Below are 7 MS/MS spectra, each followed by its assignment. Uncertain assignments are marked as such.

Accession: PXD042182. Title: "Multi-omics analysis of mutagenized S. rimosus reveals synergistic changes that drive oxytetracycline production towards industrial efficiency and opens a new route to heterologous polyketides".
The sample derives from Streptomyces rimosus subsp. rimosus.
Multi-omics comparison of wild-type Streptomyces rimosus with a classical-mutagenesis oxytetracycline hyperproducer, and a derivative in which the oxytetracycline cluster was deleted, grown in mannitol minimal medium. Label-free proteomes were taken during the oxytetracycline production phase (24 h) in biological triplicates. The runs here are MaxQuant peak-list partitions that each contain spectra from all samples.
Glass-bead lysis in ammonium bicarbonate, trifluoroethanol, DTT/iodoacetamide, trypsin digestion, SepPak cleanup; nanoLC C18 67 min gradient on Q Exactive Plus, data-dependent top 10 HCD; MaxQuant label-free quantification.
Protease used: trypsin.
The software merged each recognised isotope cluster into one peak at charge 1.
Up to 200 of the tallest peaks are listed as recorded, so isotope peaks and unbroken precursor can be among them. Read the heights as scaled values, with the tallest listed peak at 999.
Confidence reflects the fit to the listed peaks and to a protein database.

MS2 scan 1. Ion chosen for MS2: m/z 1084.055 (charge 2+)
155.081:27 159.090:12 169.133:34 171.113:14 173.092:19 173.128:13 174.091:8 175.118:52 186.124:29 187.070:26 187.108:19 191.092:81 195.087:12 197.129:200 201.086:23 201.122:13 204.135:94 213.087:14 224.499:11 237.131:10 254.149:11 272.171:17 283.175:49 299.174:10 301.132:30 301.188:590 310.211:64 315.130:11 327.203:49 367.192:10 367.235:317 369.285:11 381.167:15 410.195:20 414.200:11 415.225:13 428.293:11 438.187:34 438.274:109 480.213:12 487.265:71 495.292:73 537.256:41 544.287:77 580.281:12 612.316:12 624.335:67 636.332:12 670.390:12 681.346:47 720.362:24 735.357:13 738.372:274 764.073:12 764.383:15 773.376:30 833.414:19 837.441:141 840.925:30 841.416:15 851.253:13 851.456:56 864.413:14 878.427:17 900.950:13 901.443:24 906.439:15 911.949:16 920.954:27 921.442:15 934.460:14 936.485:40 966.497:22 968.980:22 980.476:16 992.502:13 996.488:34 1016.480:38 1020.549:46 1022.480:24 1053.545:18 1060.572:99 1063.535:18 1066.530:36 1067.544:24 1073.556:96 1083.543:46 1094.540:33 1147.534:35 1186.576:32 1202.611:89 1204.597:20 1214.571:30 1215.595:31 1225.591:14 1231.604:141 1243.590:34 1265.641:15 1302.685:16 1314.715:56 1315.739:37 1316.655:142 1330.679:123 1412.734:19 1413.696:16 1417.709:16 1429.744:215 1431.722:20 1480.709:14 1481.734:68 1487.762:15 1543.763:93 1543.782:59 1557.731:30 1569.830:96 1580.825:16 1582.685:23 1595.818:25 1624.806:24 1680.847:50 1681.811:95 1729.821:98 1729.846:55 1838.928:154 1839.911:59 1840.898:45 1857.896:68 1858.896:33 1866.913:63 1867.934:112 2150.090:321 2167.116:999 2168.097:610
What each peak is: 204.135 [y2]; 301.188 [y3]; 487.265 [y4]; 544.287 [y5]; 681.346 [y6]; 837.441 [y8]; 1073.556 [y10]; 1202.611 [y11]; 1316.655 [y12]; 1543.782 [y14]; 1729.846 [y16]; 900.950 [y17^2+]; 1857.896 [y18]; 197.129 [b2]; 310.211 [b3]; 367.235 [b4]; 438.274 [b5]; 495.292 [b6]; 624.335 [b7]; 738.372 [b8]; 851.456 [b9]; 1094.540 [b11]; 1231.604 [b12]; 1330.679 [b13]; 1429.744 [b14]; 1680.847 [b17]; 840.925 [b17^2+]; 1866.913 [b18]; 186.124 [y2-18]; 187.108 [y2-17]; 283.175 [y3-18]; 920.954 [y18-17^2+]; 720.362 [b8-18]; 1214.571 [b12-17]; 1412.734 [b14-17]; 169.133 [a2]; 1302.685 [a13]; 1838.928 [a18]; 2167.116 [prec]; 155.081 [int. PG]; 171.113 [int. GL]; 187.070 [int. GE]; 195.087 [int. GH]; 315.130 [int. GAGE]; 381.167 [int. HGW]; 414.200 [int. GENL]; 438.187 [int. GHGW]; 159.090 [immonium W]; 1858.896 [y18 isotope]
Possible peptides: {"[+26.0157]-LGLGAGENLNEHVVGHGWPGK": "90%"}
Calculated mass: 2166.0970 Da

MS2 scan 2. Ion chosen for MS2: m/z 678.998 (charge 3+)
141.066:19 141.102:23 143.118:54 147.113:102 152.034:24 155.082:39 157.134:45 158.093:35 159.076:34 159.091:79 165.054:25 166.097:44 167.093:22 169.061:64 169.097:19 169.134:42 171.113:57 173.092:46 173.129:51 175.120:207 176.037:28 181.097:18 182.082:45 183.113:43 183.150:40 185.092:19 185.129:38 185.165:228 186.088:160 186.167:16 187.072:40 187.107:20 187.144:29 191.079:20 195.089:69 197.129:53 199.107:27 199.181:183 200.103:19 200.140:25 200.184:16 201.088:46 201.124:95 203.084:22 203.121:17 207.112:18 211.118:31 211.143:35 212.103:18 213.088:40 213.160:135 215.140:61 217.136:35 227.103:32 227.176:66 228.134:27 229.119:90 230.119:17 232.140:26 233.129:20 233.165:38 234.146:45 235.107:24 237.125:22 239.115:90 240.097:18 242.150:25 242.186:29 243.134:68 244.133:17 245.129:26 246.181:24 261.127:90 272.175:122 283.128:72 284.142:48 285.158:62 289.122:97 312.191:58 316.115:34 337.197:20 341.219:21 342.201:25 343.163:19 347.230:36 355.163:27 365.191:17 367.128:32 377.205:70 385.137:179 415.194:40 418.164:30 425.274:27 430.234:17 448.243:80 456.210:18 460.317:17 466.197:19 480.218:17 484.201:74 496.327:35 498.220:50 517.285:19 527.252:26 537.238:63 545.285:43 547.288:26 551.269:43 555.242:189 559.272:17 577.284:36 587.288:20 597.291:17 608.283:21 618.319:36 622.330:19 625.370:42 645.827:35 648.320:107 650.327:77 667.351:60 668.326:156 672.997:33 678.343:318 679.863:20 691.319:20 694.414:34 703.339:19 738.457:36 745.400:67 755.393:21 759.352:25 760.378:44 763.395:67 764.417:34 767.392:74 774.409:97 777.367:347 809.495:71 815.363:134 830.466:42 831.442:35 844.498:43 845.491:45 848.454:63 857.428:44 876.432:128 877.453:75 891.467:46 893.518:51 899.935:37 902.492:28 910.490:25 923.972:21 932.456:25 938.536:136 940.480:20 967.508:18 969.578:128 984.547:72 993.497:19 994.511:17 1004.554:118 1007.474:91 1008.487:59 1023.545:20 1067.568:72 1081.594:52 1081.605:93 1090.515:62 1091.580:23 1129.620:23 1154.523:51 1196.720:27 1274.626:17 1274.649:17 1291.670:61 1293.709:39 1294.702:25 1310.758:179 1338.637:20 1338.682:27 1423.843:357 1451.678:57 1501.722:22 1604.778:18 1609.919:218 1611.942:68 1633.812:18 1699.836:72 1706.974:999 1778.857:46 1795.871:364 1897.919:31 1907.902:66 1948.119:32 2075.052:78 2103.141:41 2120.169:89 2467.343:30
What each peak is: 147.113 [y1]; 377.205 [y3]; 448.243 [y4]; 577.284 [y5]; 648.320 [y6]; 777.367 [y7]; 876.432 [y8]; 1007.474 [y9]; 1154.523 [y10]; 1338.637 [y12]; 213.160 [b2]; 597.291 [b6]; 767.392 [b8]; 430.234 [y4-18]; 559.272 [y5-18]; 759.352 [y7-18]; 1090.515 [y10-64]; 1274.626 [y12-64]; 185.165 [a2]; 672.997 [prec-17^3+]; 186.167 [a2 isotope]
Possible peptides: {"VLPDGDVAIM[+15.9949]MVEAEATEK picked at isotope +1": "85%"}
Calculated mass: 2032.9697 Da

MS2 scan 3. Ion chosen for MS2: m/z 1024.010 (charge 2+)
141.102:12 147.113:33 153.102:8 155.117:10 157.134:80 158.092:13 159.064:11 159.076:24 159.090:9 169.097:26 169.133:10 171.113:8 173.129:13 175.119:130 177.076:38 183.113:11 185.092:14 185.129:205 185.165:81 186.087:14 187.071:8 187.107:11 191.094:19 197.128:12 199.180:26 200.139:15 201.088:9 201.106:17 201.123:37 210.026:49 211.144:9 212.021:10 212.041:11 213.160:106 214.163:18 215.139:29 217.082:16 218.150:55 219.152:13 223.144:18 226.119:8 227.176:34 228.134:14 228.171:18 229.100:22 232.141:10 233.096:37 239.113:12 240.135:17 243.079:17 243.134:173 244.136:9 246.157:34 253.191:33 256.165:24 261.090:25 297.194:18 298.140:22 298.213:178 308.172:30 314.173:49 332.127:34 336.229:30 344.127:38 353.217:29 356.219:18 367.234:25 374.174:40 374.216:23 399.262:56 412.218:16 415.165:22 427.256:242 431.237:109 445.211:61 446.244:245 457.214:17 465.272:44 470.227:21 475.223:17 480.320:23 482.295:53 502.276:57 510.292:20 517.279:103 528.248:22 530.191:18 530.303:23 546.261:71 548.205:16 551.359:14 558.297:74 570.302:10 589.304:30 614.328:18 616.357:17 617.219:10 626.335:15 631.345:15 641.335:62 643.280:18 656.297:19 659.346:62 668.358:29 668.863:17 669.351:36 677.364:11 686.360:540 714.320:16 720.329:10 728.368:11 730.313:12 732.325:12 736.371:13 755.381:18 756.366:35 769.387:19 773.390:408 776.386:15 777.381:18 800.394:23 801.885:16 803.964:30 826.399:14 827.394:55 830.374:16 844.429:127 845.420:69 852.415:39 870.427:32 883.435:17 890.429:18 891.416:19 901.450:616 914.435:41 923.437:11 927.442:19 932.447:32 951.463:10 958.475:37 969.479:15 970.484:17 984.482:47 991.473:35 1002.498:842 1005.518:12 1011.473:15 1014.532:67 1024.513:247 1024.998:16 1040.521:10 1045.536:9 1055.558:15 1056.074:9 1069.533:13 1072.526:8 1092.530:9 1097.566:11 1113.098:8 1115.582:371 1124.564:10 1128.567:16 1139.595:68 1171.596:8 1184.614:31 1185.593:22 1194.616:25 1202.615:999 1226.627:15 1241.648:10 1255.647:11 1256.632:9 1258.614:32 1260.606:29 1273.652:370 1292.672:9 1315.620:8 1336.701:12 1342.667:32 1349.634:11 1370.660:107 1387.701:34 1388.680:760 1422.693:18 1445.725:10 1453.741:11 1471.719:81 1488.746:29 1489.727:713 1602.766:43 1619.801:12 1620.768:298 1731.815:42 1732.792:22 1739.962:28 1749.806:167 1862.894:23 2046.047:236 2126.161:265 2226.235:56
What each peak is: 175.119 [y1]; 246.157 [y2]; 374.216 [y4]; 431.237 [y5]; 502.276 [y6]; 589.304 [y7]; 686.360 [y8]; 773.390 [y9]; 844.429 [y10]; 901.450 [y11]; 1002.498 [y12]; 1115.582 [y13]; 1202.615 [y14]; 1273.652 [y15]; 1388.680 [y16]; 1489.727 [y17]; 1620.768 [y18]; 1749.806 [y19]; 1862.894 [y20]; 185.129 [b2]; 298.213 [b3]; 427.256 [b4]; 558.297 [b5]; 659.346 [b6]; 932.447 [b9]; 158.092 [y1-17]; 755.381 [y9-18]; 883.435 [y11-18]; 984.482 [y12-18]; 1097.566 [y13-18]; 1184.614 [y14-18]; 1255.647 [y15-18]; 1370.660 [y16-18]; 1471.719 [y17-18]; 1602.766 [y18-18]; 801.885 [y18-18^2+]; 1732.792 [y19-17]; 923.437 [y20-17^2+]; 641.335 [b6-18]; 756.366 [b7-18]; 827.394 [b8-18]; 914.435 [b9-18]; 1128.567 [b11-18]; 1185.593 [b12-18]; 1256.632 [b13-18]; 157.134 [a2]; 399.262 [a4]; 530.303 [a5]; 631.345 [a6]; 159.076 [int. AS]; 173.129 [int. SL-28]; 183.113 [int. SL-18]; 185.092 [int. SP]; 186.087 [int. AGG]; 187.071 [int. N[+0.9840]A]; 197.128 [int. LT-18]; 199.180 [int. LI-28]; 201.123 [int. SL]; 215.139 [int. LT]; 217.082 [int. TN[+0.9840]]; 227.176 [int. LI]; 233.096 [int. MT]; 243.079 [int. EM-18]; 243.134 [int. IE]; 261.090 [int. EM]; 356.219 [int. LIE]; 374.174 [int. IEM]; 475.223 [int. IEMT]; 244.136 [int. IE isotope]
Possible peptides: {"ALIEMTN[+0.9840]ASLTGASPSAGGAAR": "99%"}
Calculated mass: 2046.0052 Da

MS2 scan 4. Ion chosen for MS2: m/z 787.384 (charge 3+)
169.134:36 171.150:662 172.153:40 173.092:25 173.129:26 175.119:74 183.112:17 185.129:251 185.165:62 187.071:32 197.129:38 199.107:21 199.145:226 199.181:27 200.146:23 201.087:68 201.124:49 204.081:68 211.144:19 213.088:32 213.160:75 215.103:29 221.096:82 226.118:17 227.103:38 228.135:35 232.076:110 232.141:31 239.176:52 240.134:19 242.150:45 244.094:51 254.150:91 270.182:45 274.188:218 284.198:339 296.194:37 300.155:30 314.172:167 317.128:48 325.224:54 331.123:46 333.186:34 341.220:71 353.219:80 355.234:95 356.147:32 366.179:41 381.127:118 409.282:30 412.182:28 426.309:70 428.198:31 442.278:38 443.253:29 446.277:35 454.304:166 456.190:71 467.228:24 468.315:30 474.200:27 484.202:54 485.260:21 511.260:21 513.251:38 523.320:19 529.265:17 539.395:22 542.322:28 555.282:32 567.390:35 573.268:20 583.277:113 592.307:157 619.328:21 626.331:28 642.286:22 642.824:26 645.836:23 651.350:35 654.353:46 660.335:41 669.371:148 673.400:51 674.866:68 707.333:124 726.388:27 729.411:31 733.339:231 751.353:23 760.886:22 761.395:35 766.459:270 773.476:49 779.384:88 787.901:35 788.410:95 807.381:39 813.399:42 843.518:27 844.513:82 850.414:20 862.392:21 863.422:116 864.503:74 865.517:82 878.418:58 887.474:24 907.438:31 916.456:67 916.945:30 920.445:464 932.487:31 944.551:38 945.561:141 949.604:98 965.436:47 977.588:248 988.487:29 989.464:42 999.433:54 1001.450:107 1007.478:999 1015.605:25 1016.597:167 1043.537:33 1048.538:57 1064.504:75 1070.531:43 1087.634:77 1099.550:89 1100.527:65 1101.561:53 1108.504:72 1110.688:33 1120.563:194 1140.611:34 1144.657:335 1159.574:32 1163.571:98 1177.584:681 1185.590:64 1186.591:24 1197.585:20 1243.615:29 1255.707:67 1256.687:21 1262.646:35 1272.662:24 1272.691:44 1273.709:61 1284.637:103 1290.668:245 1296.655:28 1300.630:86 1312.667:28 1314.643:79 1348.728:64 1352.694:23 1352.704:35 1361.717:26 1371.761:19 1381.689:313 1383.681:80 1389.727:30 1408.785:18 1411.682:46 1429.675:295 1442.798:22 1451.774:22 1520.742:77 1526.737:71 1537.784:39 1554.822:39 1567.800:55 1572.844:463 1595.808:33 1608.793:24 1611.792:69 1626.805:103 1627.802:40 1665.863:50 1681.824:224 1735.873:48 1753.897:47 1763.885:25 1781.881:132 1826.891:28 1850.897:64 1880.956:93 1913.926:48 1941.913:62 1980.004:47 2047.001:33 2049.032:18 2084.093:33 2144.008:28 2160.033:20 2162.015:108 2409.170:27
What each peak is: 221.096 [y2]; 381.127 [y3]; 733.339 [y7]; 999.433 [y9]; 1197.585 [y11]; 1296.655 [y12]; 1383.681 [y13]; 1520.742 [y14]; 916.456 [y17^2+]; 2162.015 [y21]; 199.145 [b2]; 314.172 [b3]; 529.265 [b6]; 1064.504 [b11]; 1163.571 [b12]; 1262.646 [b13]; 1361.717 [b14]; 1880.956 [b19]; 1070.531 [b21^2+]; 907.438 [y17-18^2+]; 2144.008 [y21-18]; 171.150 [a2]; 172.153 [a2 isotope]
Possible peptides: {"VVDAGSPDVHSVVVHEPVGVC[+57.0215]AM": "99%"}
Calculated mass: 2359.1301 Da

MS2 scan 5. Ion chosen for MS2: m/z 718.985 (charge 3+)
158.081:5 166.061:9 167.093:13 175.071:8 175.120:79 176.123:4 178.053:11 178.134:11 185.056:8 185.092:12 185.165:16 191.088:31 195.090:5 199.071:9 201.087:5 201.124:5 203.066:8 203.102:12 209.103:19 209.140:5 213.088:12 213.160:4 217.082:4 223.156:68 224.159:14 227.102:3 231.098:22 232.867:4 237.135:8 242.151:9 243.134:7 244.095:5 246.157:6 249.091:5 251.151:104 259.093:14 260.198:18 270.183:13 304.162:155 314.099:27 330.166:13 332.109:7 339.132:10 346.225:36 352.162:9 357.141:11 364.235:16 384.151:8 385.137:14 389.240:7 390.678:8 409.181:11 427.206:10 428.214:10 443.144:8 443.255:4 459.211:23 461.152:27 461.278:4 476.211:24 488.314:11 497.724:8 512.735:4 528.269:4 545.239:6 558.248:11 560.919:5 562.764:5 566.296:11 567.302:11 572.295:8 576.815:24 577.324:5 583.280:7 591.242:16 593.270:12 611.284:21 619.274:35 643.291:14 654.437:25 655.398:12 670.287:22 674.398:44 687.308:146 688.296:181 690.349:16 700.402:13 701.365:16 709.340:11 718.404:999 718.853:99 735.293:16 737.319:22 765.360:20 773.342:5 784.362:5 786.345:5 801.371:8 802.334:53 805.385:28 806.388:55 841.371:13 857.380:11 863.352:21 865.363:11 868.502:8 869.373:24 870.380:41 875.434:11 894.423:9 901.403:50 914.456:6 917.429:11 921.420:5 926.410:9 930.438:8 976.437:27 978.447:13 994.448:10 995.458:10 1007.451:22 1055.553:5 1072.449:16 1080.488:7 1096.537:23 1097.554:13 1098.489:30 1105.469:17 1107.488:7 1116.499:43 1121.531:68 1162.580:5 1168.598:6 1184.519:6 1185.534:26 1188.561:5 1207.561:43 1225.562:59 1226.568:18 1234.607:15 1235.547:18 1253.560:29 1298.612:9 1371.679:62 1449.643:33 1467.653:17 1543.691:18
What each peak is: 175.120 [y1]; 304.162 [y2]; 476.211 [y4]; 687.308 [y6]; 802.334 [y7]; 901.403 [y8]; 1543.691 [y14]; 231.098 [b2]; 611.284 [b6]; 930.438 [b9]; 1116.499 [b11]; 1253.560 [b12]; 1467.653 [b14]; 670.287 [y6-17]; 213.088 [b2-18]; 357.141 [b4-18]; 593.270 [b6-18]; 765.360 [b8-18]; 1098.489 [b11-18]; 1235.547 [b12-18]; 1449.643 [b14-18]; 203.102 [a2]; 1225.562 [a12]; 352.162 [int. HVD]; 384.151 [int. DPNG]; 409.181 [int. GHVD]; 176.123 [y1 isotope]; 1226.568 [a12 isotope]
Possible peptides: {"ETSGVHATFEGHVDPNGDER picked at isotope +1": "80%", "ETSGVHATFEGHVDPN[+0.9840]GDER": "5%"}

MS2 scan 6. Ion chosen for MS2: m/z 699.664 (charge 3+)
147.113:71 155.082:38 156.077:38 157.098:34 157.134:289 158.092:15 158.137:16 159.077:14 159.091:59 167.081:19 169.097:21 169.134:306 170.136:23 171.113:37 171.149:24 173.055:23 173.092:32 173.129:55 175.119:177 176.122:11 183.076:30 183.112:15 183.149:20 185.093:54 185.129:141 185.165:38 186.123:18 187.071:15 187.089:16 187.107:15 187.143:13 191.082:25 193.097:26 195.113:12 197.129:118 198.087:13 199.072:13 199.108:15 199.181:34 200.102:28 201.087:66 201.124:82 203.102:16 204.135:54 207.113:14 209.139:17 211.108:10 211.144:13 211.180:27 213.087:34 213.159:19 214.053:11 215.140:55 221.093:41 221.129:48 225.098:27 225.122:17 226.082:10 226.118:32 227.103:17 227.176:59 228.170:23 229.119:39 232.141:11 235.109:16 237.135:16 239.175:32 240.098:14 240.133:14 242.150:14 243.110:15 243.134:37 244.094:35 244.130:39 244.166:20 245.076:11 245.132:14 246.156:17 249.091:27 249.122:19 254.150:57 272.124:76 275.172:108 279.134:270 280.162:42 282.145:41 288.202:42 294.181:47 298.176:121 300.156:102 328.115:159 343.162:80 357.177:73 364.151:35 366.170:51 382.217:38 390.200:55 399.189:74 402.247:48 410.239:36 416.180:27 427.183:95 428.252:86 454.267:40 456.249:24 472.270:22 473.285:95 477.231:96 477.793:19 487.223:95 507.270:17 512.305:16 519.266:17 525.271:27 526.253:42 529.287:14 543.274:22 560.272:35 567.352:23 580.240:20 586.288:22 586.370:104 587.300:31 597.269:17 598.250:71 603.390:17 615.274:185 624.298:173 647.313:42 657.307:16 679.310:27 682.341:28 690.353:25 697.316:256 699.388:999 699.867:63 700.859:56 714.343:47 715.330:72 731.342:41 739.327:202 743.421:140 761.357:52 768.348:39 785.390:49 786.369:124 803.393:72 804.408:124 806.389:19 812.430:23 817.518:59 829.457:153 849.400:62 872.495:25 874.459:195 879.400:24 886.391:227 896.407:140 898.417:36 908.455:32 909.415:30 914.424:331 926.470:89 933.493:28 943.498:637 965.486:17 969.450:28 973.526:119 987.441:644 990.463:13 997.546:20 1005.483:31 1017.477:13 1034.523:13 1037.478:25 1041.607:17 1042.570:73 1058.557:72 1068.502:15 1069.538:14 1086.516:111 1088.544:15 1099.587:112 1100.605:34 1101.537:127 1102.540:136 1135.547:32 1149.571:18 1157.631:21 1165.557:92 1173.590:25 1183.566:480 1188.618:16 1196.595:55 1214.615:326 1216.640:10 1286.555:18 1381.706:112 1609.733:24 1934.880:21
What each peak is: 147.113 [y1]; 204.135 [y2]; 275.172 [y3]; 390.200 [y4]; 477.231 [y5]; 624.298 [y6]; 739.327 [y7]; 886.391 [y8]; 987.441 [y9]; 1086.516 [y10]; 1183.566 [y11]; 201.087 [b2]; 300.156 [b3]; 428.252 [b4]; 543.274 [b5]; 715.330 [b7]; 786.369 [b8]; 914.424 [b9]; 186.123 [y2-18]; 187.107 [y2-17]; 187.089 [y4-17^2+]; 1068.502 [y10-18]; 1165.557 [y11-18]; 647.313 [y12-18^2+]; 183.076 [b2-18]; 282.145 [b3-18]; 410.239 [b4-18]; 525.271 [b5-18]; 526.253 [b5-17]; 697.316 [b7-18]; 768.348 [b8-18]; 896.407 [b9-18]; 173.092 [a2]; 244.094 [int. GDA]; 298.176 [int. PVT]; 364.151 [int. TFD]; 416.180 [int. KN[+0.9840]GD]; 560.272 [int. PVTFD]
Possible peptides: {"EAVKN[+0.9840]GDAQPVTFDFSDAGK": "95%"}
Calculated mass: 2095.9698 Da

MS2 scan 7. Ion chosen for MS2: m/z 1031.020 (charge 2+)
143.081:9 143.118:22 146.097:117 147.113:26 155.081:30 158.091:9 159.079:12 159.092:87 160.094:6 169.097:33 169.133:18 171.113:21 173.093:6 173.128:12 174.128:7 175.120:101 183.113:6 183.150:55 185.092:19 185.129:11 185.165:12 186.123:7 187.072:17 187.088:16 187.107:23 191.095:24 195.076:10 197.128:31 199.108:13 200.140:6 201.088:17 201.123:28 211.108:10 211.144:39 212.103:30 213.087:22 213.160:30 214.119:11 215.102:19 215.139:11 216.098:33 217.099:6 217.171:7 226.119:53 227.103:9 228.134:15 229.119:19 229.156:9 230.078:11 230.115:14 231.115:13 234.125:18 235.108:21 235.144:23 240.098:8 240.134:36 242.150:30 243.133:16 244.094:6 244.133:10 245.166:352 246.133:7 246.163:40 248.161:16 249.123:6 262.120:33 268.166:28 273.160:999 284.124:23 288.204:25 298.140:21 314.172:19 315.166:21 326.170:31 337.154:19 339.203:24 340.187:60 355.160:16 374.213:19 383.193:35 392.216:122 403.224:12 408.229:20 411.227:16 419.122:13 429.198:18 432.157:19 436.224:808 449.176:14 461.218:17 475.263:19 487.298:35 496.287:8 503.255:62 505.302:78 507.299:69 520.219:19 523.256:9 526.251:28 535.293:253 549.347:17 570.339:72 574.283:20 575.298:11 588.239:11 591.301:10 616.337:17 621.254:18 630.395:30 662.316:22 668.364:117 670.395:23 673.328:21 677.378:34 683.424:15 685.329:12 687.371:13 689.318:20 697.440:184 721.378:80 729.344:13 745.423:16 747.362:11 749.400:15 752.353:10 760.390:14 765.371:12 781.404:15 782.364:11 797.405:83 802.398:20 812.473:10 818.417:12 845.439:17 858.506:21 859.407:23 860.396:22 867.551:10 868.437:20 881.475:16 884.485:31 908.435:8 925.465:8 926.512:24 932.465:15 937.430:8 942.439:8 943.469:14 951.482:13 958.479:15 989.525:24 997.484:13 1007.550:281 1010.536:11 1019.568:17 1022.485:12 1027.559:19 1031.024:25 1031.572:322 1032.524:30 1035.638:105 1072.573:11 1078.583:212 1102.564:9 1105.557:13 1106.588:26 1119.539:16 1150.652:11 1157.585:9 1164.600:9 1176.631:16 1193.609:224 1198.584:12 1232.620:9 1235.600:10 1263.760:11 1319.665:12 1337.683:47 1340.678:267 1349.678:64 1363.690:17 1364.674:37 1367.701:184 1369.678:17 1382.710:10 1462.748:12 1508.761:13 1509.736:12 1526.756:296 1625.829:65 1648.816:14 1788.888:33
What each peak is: 147.113 [y1]; 248.161 [y2]; 392.216 [y4]; 505.302 [y5]; 668.364 [y6]; 797.405 [y7]; 1007.550 [y9]; 1078.583 [y10]; 1193.609 [y11]; 1340.678 [y12]; 1526.756 [y13]; 1625.829 [y14]; 1788.888 [y15]; 273.160 [b2]; 436.224 [b3]; 535.293 [b4]; 721.378 [b5]; 868.437 [b6]; 989.525 [y9-18]; 1509.736 [y13-17]; 245.166 [a2]; 408.229 [a3]; 507.299 [a4]; 1031.024 [prec^2+]; 143.118 [int. IG-28]; 159.079 [int. DA-28]; 169.097 [int. AP]; 171.113 [int. IG]; 183.150 [int. PI-28]; 187.072 [int. DA]; 211.144 [int. PI]; 215.139 [int. IE-28]; 243.133 [int. IE]; 284.124 [int. DAP]; 340.187 [int. PIE]; 411.227 [int. APIE]; 503.255 [int. PIEY]; 520.219 [int. WFDA]; 616.337 [int. PIEYI]; 159.092 [immonium W]; 160.094 [immonium W isotope]
Possible peptides: {"[+26.0157]-VFYVWFDAPIEYIGSTK": "90%"}
Calculated mass: 2060.0295 Da